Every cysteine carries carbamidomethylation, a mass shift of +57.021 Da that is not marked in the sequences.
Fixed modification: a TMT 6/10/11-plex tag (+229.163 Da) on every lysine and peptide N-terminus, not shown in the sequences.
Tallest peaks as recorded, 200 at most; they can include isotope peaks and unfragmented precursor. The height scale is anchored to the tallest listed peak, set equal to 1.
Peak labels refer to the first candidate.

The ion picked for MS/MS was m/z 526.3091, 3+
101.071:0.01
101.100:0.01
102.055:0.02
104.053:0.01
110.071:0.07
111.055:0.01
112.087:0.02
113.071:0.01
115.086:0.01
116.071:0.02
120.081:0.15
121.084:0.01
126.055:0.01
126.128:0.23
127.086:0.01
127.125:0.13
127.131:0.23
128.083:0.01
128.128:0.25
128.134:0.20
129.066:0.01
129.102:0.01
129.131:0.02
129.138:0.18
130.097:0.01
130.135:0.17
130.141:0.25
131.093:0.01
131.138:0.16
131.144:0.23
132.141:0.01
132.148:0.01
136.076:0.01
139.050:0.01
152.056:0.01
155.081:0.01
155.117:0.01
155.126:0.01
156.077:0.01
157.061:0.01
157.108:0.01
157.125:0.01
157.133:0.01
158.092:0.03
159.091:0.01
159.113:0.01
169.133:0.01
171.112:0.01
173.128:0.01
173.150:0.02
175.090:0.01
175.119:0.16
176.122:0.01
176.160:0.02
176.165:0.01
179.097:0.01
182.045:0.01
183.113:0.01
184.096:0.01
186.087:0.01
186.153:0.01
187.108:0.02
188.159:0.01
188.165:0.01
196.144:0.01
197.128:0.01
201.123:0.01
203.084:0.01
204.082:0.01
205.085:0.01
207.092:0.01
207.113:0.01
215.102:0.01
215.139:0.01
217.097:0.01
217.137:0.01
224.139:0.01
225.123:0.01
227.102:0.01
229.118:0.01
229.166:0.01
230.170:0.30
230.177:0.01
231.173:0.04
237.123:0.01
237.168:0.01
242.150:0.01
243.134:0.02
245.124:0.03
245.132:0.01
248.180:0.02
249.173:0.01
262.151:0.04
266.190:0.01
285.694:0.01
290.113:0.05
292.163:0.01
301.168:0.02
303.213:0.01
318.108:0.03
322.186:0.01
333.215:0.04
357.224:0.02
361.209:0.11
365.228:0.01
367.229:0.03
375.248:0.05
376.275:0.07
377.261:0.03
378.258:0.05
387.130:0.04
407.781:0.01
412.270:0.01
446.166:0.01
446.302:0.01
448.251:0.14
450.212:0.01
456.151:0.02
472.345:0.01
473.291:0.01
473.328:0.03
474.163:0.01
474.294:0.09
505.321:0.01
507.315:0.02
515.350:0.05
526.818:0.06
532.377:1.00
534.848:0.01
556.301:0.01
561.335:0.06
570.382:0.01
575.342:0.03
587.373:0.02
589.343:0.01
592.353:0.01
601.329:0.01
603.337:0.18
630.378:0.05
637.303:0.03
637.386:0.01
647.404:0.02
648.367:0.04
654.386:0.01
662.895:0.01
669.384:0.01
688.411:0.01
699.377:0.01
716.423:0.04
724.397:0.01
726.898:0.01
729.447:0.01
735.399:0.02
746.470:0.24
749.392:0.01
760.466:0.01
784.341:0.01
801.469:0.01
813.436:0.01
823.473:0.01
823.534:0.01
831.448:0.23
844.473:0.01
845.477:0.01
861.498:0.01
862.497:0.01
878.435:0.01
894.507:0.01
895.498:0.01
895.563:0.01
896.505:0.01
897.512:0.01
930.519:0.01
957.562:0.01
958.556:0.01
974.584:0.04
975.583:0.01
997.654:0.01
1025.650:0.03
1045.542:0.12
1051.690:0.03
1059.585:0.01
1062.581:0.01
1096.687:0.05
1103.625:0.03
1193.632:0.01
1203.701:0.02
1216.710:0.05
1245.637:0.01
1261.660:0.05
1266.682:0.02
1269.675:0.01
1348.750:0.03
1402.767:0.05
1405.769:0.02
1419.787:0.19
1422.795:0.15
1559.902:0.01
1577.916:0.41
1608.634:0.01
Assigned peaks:
ion	m/z
E immonium	102.055
M immonium	104.053
R-NH3 immonium	112.087
tag reporter	126.128
tag reporter	127.125
tag reporter	127.131
tag reporter	128.128
tag reporter	128.134
tag reporter	129.131
tag reporter	129.138
tag reporter	130.135
tag reporter	130.141
tag reporter	131.138
tag reporter	131.144
tag reporter M+1	132.141
tag reporter M+1	132.148
y1-H2O+	157.108
y1-NH3+	158.092
y1+	175.119
y1+ M+1	176.122
internal-DV-CO	187.108
internal-LD-CO	201.123
internal-DV	215.102
internal-LE-CO	215.139
internal-LE-H2O	225.123
internal-LD	229.118
whole tag	230.170
whole tag M+1	231.173
internal-LE	243.134
a1+	333.215
b1+	361.209
y4-NH3++	365.228
a2+	446.302
internal-DK	473.291
b2+	474.294
y2-NH3+	515.350
y2+	532.377
a3+	575.342
b3+	603.337
y3-NH3+	630.378
y3+	647.404
b4+	716.423
y4-NH3+	729.447
y4+	746.470
b5-H2O+	813.436
b5+	831.448
y5-NH3+	844.473
y5+	861.498
y5+ M+1	862.497
b6+	930.519
y6-NH3+	957.562
y6+	974.584
y6+ M+1	975.583
b7+	1045.542
y7+	1103.625
y8+	1216.710
Interpretation: MLELDVDKR (confident, 99%)
Precursor error: -0.3 ppm
Cleavages seen: 8 of 8
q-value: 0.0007

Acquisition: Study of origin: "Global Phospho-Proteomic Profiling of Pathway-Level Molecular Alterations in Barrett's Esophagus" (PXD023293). The sample derives from Homo sapiens. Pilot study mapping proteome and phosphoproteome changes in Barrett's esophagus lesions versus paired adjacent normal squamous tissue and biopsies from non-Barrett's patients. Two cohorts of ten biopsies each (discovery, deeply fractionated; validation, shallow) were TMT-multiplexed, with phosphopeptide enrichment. Recorded for this sample: material: esophageal biopsy; multiplexed: Barrett's esophagus, paired adjacent normal and non-Barrett's control biopsies. Proteolysis: trypsin. Instrument = Q Exactive HF-X. Processing: isotope clusters collapsed and converted to charge 1; other peaks left as measured.